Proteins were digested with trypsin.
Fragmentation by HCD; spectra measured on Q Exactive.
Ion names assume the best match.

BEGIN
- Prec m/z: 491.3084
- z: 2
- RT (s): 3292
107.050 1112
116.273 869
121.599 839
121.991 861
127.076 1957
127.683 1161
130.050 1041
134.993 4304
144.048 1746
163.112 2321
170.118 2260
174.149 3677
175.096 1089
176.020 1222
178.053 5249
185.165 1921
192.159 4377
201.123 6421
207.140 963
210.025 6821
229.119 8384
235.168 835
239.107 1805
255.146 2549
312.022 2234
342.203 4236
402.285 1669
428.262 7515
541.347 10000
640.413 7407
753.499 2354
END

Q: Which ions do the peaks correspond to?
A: 428.262 is y4 | 541.347 is y5 | 640.413 is y6 | 753.499 is y7 | 229.119 is b2 | 342.203 is b3 | 255.146 is y2-NH3 | 201.123 is a2

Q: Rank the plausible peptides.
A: DLLVLGVPR (confident, 99%)

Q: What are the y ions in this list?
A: y4, y5, y6 and y7.

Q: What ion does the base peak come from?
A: Ion: y5. m/z: 541.347. Corresponds to the last 5 residues (LGVPR), charge 1+.

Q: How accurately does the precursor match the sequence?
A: Since the calculated m/z is 491.3082, the error works out to +0.4 ppm.